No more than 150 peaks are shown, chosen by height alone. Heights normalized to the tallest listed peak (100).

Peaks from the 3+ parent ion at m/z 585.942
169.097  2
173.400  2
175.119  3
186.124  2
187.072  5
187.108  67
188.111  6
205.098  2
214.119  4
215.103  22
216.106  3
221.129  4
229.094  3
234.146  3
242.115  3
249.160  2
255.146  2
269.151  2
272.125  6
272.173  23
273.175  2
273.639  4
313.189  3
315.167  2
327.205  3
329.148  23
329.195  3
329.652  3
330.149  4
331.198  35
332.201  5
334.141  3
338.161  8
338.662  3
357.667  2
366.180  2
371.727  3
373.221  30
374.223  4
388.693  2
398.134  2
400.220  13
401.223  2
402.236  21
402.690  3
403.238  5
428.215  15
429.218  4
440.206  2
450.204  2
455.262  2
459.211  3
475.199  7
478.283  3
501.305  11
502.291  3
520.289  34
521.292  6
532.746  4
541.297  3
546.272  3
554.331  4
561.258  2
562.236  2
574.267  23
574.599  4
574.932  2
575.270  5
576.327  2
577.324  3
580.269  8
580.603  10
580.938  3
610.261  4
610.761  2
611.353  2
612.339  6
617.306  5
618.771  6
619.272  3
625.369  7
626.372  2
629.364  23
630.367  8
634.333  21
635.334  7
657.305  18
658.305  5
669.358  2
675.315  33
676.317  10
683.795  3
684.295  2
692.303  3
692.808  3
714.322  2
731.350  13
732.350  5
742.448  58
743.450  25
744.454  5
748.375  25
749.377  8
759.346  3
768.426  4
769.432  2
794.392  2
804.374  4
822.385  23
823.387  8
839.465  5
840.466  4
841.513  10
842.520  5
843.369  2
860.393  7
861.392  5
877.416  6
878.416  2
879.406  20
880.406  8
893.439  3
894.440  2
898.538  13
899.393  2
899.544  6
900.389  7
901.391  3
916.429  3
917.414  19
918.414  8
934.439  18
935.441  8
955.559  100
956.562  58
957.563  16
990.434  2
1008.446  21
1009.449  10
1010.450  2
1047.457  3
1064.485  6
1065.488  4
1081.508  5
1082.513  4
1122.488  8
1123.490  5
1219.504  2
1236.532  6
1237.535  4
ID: KGEC(+57.02)VTFGENNFTPR
Probability correct: 99%
Mods: carbamidomethylation on C4 | Chemical formula: C75H114N22O25S | Calculated monoisotopic mass: 1754.8046 Da | Cleavages seen: 13 of 14 | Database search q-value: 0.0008 | Order not shown by the fragments: K1-G2
Fragment annotation: y1 at 175.119, y2 at 272.173, y3 at 373.221, y4 at 520.289, y5 at 634.333, y6 at 748.375, y7 at 877.416, y8 at 934.439, y9 at 1081.508, b2 at 186.124, b3 at 315.167, b4 at 475.199, b5 at 574.267, b6 at 675.315, b6(2+) at 338.161, b7 at 822.385, b8 at 879.406, b8(2+) at 440.206, b9 at 1008.446, b10 at 1122.488, b11 at 1236.532, b11(2+) at 618.771, b12(2+) at 692.303, y2-NH3 at 255.146, y5-NH3 at 617.306, y6-NH3 at 731.350, y6-NH3(2+) at 366.180, y7-NH3 at 860.393, y8-H2O at 916.429, y8-NH3 at 917.414, y8-NH3(2+) at 459.211, y9-NH3 at 1064.485, y9-NH3(2+) at 532.746, b2-NH3 at 169.097, b6-H2O at 657.305, b7-H2O at 804.374, b7-H2O(2+) at 402.690, b9-H2O at 990.434, b11-NH3 at 1219.504, b11-NH3(2+) at 610.261, b12-NH3(2+) at 683.795, a5 at 546.272, a7 at 794.392, precursor-NH3(3+) at 580.269, precursor(2+) at 878.416, GE internal at 187.072, FG internal at 205.098, NN internal at 229.094, FGE internal at 334.141, y2 M+1 at 273.175, b6(2+) M+1 at 338.662, y3 M+1 at 374.223, y4 M+1 at 521.292, b5 M+1 at 575.270, precursor-NH3(3+) M+1 at 580.603, precursor-NH3(3+) M+2 at 580.938, b11-NH3(2+) M+1 at 610.761, b11(2+) M+1 at 619.272, y5 M+1 at 635.334, b6-H2O M+1 at 658.305, b6 M+1 at 676.317, b12-NH3(2+) M+1 at 684.295, b12(2+) M+1 at 692.808, y6-NH3 M+1 at 732.350, y6 M+1 at 749.377, b7 M+1 at 823.387, y7-NH3 M+1 at 861.392, b8 M+1 at 880.406, y8-NH3 M+1 at 918.414, y8 M+1 at 935.441, b9 M+1 at 1009.449, b9 M+2 at 1010.450, y9-NH3 M+1 at 1065.488, y9 M+1 at 1082.513, b10 M+1 at 1123.490, b11 M+1 at 1237.535
Apparently also in the isolation window: DVGGVIQVAPSK (2+, m/z 585.33): b2 at 215.103, y2 at 234.146, b3 at 272.125, b4 at 329.148, y3 at 331.198, y4 at 402.236, b5 at 428.215, y5 at 501.305, b6 at 541.297, y6 at 629.364, b7 at 669.358, y7 at 742.448, b8 at 768.426, b9 at 839.465, y8 at 841.513, y9 at 898.538, y10 at 955.559

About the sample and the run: Sample origin: Ferrimicrobium acidiphilum DSM 19497. Conditions of this sample: run type: fraction series; strain: DSM 19497; material: cells; fraction: basic reverse phase fraction 07. Digested with trypsin. Instrument: Orbitrap Fusion (fragmentation by HCD).